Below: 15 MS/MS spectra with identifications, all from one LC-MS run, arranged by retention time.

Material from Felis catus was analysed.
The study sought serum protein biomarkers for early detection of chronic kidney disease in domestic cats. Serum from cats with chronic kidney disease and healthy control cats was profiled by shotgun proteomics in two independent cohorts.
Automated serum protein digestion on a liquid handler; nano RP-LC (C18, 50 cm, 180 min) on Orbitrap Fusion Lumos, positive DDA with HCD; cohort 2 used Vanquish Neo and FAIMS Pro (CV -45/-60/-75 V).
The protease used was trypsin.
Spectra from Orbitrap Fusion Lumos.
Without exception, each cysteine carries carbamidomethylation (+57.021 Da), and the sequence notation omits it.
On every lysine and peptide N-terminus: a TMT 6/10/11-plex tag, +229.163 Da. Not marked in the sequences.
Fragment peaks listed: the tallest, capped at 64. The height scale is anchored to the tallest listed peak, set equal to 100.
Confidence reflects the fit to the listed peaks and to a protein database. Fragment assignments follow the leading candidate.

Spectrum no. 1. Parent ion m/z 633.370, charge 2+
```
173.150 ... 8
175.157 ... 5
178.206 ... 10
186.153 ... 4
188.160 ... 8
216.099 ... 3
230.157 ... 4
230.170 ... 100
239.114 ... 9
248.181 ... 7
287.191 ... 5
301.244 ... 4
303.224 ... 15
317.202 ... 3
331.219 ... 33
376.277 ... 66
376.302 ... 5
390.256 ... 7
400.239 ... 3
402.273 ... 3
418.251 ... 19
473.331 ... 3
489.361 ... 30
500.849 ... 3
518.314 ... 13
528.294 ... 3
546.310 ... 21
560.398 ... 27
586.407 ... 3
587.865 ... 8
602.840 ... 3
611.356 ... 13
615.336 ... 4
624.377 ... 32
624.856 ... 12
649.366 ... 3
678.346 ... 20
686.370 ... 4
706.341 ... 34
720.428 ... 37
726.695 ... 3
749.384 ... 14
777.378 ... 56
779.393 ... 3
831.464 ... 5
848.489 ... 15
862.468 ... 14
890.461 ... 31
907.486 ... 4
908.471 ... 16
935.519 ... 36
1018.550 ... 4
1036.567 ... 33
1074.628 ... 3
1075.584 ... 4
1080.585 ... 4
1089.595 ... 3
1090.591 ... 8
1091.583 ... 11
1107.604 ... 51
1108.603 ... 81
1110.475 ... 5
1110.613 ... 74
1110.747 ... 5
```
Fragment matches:
376.277 y1
489.361 y2
560.398 y3
720.428 y4
848.489 y5
935.519 y6
331.219 b1
418.251 b2
546.310 b3
706.341 b4
777.378 b5
890.461 b6
831.464 y5-NH3
400.239 b2-H2O
528.294 b3-H2O
303.224 a1
390.256 a2
518.314 a3
678.346 a4
749.384 a5
862.468 a6
624.856 parent-NH3^2
216.099 internal-SQ
230.170 whole tag
Suggested sequence: TSQCALK, probability 99%

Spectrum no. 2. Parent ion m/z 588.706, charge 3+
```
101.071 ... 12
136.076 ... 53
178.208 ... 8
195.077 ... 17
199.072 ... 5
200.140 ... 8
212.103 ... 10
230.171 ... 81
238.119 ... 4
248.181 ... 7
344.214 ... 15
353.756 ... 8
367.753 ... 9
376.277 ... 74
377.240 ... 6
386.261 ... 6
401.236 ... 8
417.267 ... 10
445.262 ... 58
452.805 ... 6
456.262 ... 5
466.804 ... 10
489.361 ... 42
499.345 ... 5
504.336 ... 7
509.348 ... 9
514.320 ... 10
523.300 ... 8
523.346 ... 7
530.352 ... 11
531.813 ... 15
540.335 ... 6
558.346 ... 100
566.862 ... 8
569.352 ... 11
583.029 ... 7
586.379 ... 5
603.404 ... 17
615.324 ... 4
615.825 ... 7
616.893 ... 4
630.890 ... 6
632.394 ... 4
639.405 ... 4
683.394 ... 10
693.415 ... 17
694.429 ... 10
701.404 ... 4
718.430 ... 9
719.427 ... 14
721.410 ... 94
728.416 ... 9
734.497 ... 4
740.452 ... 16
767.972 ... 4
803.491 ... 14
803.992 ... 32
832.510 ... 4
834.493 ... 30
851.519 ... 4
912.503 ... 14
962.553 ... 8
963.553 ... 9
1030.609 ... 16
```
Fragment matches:
376.277 y1
504.336 y2
632.394 y3
719.427 y4
832.510 y5
1030.609 y7
377.240 b1
734.497 b2
367.753 b2^2
466.804 b4^2
523.346 b5^2
566.862 b6^2
630.890 b7^2
558.346 b6-NH3^2
583.029 parent-NH3^3
101.071 imm. Q
230.171 whole tag
Suggested sequence: FKPTLSQQK, probability 99%

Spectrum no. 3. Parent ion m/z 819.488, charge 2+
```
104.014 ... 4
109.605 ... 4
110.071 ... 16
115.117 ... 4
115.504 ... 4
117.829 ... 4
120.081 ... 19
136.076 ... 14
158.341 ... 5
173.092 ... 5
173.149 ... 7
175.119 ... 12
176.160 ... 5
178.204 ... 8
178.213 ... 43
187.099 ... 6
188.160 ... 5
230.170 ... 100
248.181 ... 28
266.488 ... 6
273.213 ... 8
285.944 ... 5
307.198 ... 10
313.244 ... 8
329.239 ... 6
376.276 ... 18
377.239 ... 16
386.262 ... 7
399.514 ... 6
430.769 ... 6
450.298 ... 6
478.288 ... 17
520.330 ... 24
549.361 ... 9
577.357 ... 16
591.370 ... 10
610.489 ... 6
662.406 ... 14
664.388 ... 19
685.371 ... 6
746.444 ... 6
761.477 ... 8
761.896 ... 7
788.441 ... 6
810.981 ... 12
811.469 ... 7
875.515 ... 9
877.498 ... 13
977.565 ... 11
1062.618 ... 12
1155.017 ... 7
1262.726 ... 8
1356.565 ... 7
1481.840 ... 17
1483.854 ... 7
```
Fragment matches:
376.276 y1
520.330 y3
591.370 y4
662.406 y5
761.477 y6
875.515 y7
377.239 b1
478.288 b2
577.357 b3
664.388 b4
877.498 b6
549.361 a3
810.981 parent-NH3^2
120.081 imm. F
230.170 whole tag
Suggested sequence: FTVSVNVAAGSK, probability 99%

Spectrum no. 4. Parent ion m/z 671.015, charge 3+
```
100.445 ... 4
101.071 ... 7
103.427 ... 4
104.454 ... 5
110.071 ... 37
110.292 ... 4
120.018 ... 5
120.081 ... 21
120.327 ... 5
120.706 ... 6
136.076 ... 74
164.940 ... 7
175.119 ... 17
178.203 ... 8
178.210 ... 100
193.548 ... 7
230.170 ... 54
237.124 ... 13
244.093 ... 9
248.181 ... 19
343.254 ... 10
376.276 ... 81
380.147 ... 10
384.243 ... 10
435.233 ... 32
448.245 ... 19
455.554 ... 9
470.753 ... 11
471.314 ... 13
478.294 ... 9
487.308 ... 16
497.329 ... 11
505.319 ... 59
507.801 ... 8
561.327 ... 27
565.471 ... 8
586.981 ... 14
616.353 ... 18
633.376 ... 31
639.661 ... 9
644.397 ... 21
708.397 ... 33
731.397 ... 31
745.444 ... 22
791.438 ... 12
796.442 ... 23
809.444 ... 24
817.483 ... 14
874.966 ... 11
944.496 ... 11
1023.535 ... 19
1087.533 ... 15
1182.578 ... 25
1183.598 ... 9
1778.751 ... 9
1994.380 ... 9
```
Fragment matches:
376.276 y1
505.319 y2
633.376 y3
796.442 y4
448.245 b2
561.327 b3
708.397 b4
809.444 b5
1087.533 b7
487.308 y2-H2O
616.353 y3-NH3
384.243 b2-CH4SO
497.329 b3-CH4SO
644.397 b4-CH4SO
745.444 b5-CH4SO
791.438 b5-H2O
1023.535 b7-CH4SO
244.093 internal-DQ
380.147 internal-TYD
101.071 imm. Q
120.081 imm. F
136.076 imm. Y
230.170 whole tag
Suggested sequence: AM[Oxidation]LFTYDQYQEK, probability 99%

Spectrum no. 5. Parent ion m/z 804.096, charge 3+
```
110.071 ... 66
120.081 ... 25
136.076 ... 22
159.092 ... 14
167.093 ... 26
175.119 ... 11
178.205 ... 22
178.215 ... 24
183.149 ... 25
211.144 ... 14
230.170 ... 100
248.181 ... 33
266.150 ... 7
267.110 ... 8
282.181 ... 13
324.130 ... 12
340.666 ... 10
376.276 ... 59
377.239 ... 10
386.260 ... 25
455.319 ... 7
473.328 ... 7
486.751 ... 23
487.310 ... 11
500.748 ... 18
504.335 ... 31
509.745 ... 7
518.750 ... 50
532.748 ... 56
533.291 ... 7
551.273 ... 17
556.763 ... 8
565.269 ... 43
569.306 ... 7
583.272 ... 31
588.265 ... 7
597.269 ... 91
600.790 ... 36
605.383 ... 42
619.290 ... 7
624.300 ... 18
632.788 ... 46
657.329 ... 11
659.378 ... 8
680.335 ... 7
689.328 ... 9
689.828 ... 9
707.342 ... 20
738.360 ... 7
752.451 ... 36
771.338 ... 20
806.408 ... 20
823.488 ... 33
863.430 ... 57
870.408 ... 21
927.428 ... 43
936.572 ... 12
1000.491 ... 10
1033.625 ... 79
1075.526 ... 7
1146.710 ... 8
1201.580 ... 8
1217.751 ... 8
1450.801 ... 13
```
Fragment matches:
376.276 y1
504.335 y2
605.383 y3
752.451 y4
823.488 y5
936.572 y6
1033.625 y7
1146.710 y8
1217.751 y9
377.239 b1
624.300 b3
771.338 b4
870.408 b5
927.428 b6
532.748 b7^2
597.269 b8^2
632.788 b9^2
689.328 b10^2
487.310 y2-NH3
707.342 b4-CH4SO
806.408 b5-CH4SO
863.430 b6-CH4SO
1000.491 b7-CH4SO
588.265 b8-H2O^2
183.149 internal-LP-CO
211.144 internal-LP
267.110 internal-HE
282.181 internal-ALP
324.130 internal-GHE
110.071 imm. H
120.081 imm. F
230.170 whole tag
689.828 b10^2+i
Suggested sequence: FSCM[Oxidation]VGHEALPLAFTQK, probability 99%

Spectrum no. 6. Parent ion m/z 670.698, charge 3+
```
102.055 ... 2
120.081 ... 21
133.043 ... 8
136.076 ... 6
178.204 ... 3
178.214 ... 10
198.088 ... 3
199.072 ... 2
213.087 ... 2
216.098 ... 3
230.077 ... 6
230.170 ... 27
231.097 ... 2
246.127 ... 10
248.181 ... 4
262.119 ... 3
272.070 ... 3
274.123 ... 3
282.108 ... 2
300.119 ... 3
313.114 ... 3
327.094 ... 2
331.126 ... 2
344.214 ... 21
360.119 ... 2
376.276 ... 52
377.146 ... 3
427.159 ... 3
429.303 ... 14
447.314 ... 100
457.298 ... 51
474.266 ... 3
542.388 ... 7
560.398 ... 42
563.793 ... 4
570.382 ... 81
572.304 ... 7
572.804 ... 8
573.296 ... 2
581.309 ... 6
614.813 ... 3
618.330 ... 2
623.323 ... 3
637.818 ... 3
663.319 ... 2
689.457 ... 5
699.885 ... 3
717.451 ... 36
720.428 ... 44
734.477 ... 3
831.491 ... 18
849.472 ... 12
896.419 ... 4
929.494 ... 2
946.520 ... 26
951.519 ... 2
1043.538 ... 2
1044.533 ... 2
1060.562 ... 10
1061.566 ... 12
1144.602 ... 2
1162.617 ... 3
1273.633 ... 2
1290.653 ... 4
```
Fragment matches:
376.276 y1
447.314 y2
560.398 y3
720.428 y4
849.472 y5
344.214 b1
457.298 b2
570.382 b3
717.451 b4
831.491 b5
946.520 b6
1060.562 b7
1290.653 b9
929.494 b6-NH3
1043.538 b7-NH3
1273.633 b9-NH3
429.303 a2
542.388 a3
689.457 a4
198.088 internal-NT-H2O
213.087 internal-TE-H2O
216.098 internal-NT
230.077 internal-ND
231.097 internal-TE
246.127 internal-CL-CO
262.119 internal-FN
274.123 internal-CL
313.114 internal-DNT-H2O
331.126 internal-DNT
377.146 internal-FND
102.055 imm. E
120.081 imm. F
133.043 imm. C(cam)
230.170 whole tag
1044.533 b7-NH3+i
1061.566 b7+i
Suggested sequence: NLLFNDNTECLAK, probability 99%

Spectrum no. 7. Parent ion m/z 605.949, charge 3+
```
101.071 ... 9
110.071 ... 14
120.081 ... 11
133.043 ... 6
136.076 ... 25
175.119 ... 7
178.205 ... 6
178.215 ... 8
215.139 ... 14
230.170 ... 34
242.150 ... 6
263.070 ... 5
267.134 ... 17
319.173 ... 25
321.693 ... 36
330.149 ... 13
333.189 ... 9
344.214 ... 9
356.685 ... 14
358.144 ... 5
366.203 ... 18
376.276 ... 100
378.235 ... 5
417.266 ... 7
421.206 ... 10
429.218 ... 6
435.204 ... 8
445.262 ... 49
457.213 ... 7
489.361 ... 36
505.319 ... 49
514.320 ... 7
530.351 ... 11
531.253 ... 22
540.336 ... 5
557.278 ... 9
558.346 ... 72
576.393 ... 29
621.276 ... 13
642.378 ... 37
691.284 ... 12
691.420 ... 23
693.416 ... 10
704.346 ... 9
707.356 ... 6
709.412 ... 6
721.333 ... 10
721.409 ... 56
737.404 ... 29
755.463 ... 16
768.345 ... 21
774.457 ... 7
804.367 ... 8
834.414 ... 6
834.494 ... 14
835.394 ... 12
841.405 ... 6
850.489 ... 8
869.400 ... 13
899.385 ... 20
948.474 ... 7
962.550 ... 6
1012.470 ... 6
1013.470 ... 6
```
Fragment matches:
175.119 y1
319.173 y3
531.253 y5
691.284 y6
804.367 y7
621.276 b3
768.345 b4
899.385 b5
1012.470 b6
557.278 b3-CH4SO
704.346 b4-CH4SO
948.474 b6-CH4SO
120.081 imm. F
133.043 imm. C(cam)
230.170 whole tag
1013.470 b6+i
Suggested sequence: M[Oxidation]EDFMLLCPDGSR, probability 90%

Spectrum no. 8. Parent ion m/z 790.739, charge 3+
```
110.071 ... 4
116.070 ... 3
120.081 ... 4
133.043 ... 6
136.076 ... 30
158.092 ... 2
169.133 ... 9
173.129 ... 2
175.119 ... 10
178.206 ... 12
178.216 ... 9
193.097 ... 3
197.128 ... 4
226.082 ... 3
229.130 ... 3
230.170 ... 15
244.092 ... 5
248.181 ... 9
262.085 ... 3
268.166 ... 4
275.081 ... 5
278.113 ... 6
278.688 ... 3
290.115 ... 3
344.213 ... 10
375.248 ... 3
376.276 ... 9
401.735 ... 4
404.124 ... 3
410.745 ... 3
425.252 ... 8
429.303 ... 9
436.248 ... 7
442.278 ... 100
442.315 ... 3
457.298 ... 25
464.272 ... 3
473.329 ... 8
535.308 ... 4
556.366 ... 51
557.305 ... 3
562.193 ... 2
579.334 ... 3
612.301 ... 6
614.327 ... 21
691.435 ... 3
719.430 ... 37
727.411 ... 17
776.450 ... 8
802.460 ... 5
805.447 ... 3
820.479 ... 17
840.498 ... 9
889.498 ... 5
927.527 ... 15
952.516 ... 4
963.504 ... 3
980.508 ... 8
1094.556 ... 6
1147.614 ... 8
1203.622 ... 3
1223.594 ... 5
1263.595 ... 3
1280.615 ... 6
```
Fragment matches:
175.119 y1
442.278 y4
557.305 y5
614.327 y6
727.411 y7
840.498 y8
927.527 y9
464.272 y9^2
1147.614 y11
344.213 b1
457.298 b2
556.366 b3
719.430 b4
820.479 b5
980.508 b6
1094.556 b7
1223.594 b8
1280.615 b9
158.092 y1-NH3
229.130 y2-NH3
425.252 y4-NH3
802.460 b5-H2O
1263.595 b9-NH3
429.303 a2
691.435 a4
952.516 a6
169.133 internal-PV-CO
197.128 internal-PV
226.082 internal-NE-H2O
244.092 internal-NE
262.085 internal-TC
268.166 internal-PVA
275.081 internal-CN
404.124 internal-CNE
133.043 imm. C(cam)
136.076 imm. Y
230.170 whole tag
Suggested sequence: NIVYTCNEGYSLIGDPVAR, probability 99%

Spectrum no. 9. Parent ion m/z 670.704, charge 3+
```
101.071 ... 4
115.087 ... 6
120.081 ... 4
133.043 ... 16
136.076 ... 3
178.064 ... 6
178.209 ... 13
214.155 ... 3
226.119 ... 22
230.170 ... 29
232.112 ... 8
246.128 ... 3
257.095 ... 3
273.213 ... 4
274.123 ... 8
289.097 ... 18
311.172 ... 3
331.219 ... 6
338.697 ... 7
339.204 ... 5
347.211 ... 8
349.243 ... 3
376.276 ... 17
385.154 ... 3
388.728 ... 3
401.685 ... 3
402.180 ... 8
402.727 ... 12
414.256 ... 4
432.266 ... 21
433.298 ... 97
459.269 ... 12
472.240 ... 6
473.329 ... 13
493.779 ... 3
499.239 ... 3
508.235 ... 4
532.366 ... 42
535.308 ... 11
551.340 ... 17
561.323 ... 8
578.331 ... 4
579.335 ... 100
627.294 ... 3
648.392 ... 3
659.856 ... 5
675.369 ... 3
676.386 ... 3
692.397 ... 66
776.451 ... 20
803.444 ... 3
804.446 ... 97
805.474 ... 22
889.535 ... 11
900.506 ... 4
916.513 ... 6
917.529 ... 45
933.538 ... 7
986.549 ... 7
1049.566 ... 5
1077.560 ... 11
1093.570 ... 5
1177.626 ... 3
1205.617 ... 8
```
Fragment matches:
376.276 y1
433.298 y2
532.366 y3
692.397 y4
805.474 y5
933.538 y6
1093.570 y7
331.219 b1
432.266 b2
579.335 b3
676.386 b4
804.446 b5
917.529 b6
1077.560 b7
1205.617 b8
675.369 y4-NH3
916.513 y6-NH3
414.256 b2-H2O
561.323 b3-H2O
900.506 b6-NH3
551.340 a3
648.392 a4
776.451 a5
889.535 a6
1049.566 a7
1177.626 a8
226.119 internal-PQ
246.128 internal-LC-CO
274.123 internal-LC
289.097 internal-CQ
339.204 internal-PQL
402.180 internal-QLC
627.294 internal-PQLCQ
101.071 imm. Q
120.081 imm. F
133.043 imm. C(cam)
230.170 whole tag
Suggested sequence: TTFPQLCQLCVGK, probability 99%

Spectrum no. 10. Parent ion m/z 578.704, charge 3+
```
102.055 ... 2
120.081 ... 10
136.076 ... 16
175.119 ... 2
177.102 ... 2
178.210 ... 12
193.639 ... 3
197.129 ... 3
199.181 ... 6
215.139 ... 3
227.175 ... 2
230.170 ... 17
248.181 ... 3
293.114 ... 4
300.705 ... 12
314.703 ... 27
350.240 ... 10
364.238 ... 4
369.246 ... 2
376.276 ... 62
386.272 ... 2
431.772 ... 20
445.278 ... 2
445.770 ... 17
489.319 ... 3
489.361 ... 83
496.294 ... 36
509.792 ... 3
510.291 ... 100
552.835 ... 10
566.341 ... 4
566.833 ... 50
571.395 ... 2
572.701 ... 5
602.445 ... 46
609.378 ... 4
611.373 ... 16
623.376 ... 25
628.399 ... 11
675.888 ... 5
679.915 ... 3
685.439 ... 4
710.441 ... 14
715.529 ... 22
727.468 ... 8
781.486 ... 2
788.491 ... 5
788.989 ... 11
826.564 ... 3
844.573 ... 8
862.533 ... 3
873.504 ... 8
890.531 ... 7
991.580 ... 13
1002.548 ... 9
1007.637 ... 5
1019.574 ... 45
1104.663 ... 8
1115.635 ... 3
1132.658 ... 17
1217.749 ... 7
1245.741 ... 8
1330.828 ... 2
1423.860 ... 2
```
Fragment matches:
376.276 y1
489.361 y2
602.445 y3
715.529 y4
844.573 y5
1007.637 y6
386.272 b1
193.639 b1^2
628.399 b3
314.703 b3^2
727.468 b4
364.238 b4^2
890.531 b5
445.770 b5^2
1019.574 b6
510.291 b6^2
1132.658 b7
566.833 b7^2
1245.741 b8
623.376 b8^2
679.915 b9^2
826.564 y5-H2O
609.378 y8-H2O^2
1330.828 y9-H2O
611.373 b3-NH3
710.441 b4-NH3
873.504 b5-NH3
1002.548 b6-NH3
1115.635 b7-NH3
862.533 a5
991.580 a6
1104.663 a7
1217.749 a8
572.701 parent-H2O^3
199.181 internal-LL-CO
227.175 internal-LL
293.114 internal-YE
102.055 imm. E
136.076 imm. Y
230.170 whole tag
Suggested sequence: RLEVYELLLK, probability 99%

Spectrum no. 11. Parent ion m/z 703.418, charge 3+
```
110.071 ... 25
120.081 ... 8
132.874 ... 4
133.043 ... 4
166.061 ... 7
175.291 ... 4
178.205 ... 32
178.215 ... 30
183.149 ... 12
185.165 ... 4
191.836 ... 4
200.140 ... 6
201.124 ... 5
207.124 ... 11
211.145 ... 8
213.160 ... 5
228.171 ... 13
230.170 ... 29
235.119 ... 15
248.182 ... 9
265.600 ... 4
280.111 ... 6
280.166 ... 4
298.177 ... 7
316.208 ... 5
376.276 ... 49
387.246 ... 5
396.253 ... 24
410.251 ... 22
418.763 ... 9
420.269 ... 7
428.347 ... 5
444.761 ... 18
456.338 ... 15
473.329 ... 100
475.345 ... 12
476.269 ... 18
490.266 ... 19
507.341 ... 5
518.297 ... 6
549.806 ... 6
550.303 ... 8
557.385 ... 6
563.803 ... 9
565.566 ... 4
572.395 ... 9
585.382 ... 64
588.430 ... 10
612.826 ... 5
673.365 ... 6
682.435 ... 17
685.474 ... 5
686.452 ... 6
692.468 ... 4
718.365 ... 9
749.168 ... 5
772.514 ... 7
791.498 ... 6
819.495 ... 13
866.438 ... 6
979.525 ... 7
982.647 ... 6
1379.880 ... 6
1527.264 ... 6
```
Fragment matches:
376.276 y1
473.329 y2
572.395 y3
772.514 y5
982.647 y7
456.338 b2
585.382 b3
682.435 b4
819.495 b5
410.251 b5^2
979.525 b6
490.266 b6^2
563.803 b7^2
428.347 a2
557.385 a3
791.498 a5
183.149 internal-PL-CO
185.165 internal-LV-CO
201.124 internal-LS
207.124 internal-PH-CO
211.145 internal-PL
213.160 internal-LV
235.119 internal-PH
280.166 internal-PLS-H2O
298.177 internal-PLS
110.071 imm. H
120.081 imm. F
133.043 imm. C(cam)
230.170 whole tag
Suggested sequence: LLEPHCFPLSLVPK, probability 99%

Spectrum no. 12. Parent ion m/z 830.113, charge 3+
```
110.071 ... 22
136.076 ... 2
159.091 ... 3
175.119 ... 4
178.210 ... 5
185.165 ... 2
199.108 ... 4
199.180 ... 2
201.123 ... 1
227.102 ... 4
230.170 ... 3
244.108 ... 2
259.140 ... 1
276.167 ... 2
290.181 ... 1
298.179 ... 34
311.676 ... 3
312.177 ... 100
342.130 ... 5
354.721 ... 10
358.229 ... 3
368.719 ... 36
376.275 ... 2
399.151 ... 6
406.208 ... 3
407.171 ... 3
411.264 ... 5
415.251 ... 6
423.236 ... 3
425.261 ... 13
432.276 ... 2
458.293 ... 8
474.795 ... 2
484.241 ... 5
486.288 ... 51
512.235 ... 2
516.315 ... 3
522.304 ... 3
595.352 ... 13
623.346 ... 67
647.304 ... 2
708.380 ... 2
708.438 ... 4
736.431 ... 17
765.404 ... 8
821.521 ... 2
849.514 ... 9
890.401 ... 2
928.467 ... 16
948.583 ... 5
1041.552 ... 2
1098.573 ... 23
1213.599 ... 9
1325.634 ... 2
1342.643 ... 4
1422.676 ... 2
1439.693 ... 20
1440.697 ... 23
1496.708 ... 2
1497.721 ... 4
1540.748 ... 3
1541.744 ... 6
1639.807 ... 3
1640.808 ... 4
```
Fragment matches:
175.119 y1
276.167 y2
423.236 y3
522.304 y4
708.380 y5
765.404 y6
928.467 y7
1041.552 y8
1098.573 y9
1213.599 y10
1342.643 y11
1439.693 y12
1540.748 y13
1639.807 y14
358.229 b1
415.251 b2
486.288 b3
623.346 b4
312.177 b4^2
736.431 b5
368.719 b5^2
849.514 b6
425.261 b6^2
948.583 b7
474.795 b7^2
259.140 y2-NH3
406.208 y3-NH3
1422.676 y12-NH3
516.315 b8-H2O^2
458.293 a3
595.352 a4
708.438 a5
821.521 a6
199.108 internal-TP
201.123 internal-VT
227.102 internal-PE
244.108 internal-GW
342.130 internal-PED
399.151 internal-PEDG
407.171 internal-YGW
411.264 internal-IVTP
512.235 internal-PEDGI
110.071 imm. H
136.076 imm. Y
159.091 imm. W
230.170 whole tag
1440.697 y12+i
1541.744 y13+i
1640.808 y14+i
Suggested sequence: QGAHIIVTPEDGIYGWVFTR, probability 99%

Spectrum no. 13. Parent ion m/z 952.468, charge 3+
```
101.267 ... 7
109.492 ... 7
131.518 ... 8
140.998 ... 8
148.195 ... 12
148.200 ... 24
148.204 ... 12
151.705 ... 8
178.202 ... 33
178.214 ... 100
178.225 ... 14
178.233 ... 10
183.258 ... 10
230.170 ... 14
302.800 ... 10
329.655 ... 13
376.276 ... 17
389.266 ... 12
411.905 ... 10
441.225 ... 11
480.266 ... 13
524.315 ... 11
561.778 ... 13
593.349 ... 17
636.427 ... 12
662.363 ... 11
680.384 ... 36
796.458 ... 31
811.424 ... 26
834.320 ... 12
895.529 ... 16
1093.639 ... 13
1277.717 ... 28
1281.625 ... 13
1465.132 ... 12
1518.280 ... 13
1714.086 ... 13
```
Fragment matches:
376.276 y1
636.427 y3
796.458 y4
895.529 y5
1093.639 y7
1277.717 y9
480.266 b2
593.349 b3
680.384 b4
662.363 b4-H2O
230.170 whole tag
Suggested sequence: SYLSM[Oxidation]VGSCCTSPSPTVCFLK, probability 90%

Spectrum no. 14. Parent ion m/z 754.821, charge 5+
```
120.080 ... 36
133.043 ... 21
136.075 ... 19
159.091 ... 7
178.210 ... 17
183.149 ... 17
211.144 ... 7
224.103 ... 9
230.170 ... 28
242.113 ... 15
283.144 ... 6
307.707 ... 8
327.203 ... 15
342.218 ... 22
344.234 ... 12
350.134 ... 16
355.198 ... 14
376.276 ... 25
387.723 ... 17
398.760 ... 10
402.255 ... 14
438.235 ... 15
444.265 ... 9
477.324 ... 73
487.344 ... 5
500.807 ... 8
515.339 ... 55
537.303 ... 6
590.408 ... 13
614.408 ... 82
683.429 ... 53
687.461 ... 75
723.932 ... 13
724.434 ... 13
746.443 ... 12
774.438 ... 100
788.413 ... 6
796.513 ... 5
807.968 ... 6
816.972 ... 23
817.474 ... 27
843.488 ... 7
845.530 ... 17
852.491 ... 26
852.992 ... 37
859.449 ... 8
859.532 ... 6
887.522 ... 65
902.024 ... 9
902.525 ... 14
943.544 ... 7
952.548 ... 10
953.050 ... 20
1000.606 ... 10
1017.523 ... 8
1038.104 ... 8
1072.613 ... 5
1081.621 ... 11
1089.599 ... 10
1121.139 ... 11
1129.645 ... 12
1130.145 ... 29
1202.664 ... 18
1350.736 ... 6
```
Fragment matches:
376.276 y1
477.324 y2
590.408 y3
687.461 y4
344.234 y4^2
845.530 y6
1089.599 y8
723.932 y9^2
816.972 y10^2
852.491 y11^2
902.024 y12^2
952.548 y13^2
1129.645 y17^2
402.255 b2
515.339 b3
614.408 b4
774.438 b5
887.522 b6
1000.606 b7
1202.664 b9
807.968 y10-H2O^2
843.488 y11-H2O^2
1072.613 y16-NH3^2
1121.139 y17-NH3^2
487.344 a3
746.443 a5
859.532 a6
183.149 internal-PI-CO
211.144 internal-PI
224.103 internal-PSG-H2O
242.113 internal-PSG
350.134 internal-SDF
355.198 internal-PSGL
788.413 internal-WKED
120.080 imm. F
133.043 imm. C(cam)
136.075 imm. Y
159.091 imm. W
230.170 whole tag
724.434 y9^2+i
817.474 y10^2+i
852.992 y11^2+i
902.525 y12^2+i
953.050 y13^2+i
1130.145 y17^2+i
Suggested sequence: ATLVCLISDFYPSGLTVAWKEDGTPITK, probability 99%

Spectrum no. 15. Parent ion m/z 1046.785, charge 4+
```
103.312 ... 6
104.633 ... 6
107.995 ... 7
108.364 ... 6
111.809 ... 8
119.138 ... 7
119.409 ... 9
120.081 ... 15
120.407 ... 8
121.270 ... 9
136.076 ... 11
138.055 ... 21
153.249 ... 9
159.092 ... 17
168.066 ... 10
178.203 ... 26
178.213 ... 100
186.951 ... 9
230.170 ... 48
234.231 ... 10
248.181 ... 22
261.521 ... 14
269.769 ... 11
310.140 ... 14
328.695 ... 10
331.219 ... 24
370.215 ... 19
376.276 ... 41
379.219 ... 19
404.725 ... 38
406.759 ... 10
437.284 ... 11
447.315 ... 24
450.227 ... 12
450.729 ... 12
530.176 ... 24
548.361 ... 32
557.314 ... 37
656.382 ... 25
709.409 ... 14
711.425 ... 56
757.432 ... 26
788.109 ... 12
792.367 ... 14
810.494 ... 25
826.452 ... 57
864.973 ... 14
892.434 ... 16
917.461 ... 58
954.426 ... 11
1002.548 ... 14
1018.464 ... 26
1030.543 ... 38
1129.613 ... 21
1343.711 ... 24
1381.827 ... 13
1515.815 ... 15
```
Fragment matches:
376.276 y1
447.315 y2
548.361 y3
711.425 y4
810.494 y5
331.219 b1
557.314 b3
656.382 b4
757.432 b5
917.461 b6
1030.543 b7
1129.613 b8
1343.711 b10
1002.548 a7
530.176 internal-PDDSD
120.081 imm. F
136.076 imm. Y
159.092 imm. W
230.170 whole tag
Suggested sequence: TPEVTCLVVDLGPDDSDVQITWFVDNTQVYTAK, probability 90%